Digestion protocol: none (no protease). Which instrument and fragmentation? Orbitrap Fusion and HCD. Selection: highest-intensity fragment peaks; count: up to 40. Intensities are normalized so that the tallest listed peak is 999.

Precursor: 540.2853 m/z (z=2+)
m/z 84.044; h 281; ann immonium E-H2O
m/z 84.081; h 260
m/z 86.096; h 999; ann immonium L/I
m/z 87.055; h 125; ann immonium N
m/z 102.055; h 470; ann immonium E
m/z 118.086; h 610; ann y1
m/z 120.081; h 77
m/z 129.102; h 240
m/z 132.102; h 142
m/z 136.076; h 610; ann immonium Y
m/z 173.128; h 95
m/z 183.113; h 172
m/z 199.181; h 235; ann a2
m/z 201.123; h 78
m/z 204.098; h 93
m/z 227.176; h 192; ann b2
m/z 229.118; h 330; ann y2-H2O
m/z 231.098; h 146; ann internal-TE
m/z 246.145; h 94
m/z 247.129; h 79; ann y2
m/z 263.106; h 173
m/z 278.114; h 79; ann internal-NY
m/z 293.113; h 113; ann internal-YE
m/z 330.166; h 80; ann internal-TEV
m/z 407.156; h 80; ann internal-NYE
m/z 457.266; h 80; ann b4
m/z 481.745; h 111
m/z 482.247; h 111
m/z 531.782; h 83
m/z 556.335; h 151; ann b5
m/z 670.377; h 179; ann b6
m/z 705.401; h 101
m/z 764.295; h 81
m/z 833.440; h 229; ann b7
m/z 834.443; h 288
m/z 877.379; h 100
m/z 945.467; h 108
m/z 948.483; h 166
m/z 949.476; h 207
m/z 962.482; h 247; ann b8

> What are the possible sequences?
ILTEVNYEV (firm)

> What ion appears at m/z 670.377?
The ion b6 gives the peak at m/z 670.377; it corresponds to the first 6 residues (ILTEVN), charge 1+.

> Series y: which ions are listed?
y1 and y2.

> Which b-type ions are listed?
b2, b4, b5, b6, b7 and b8.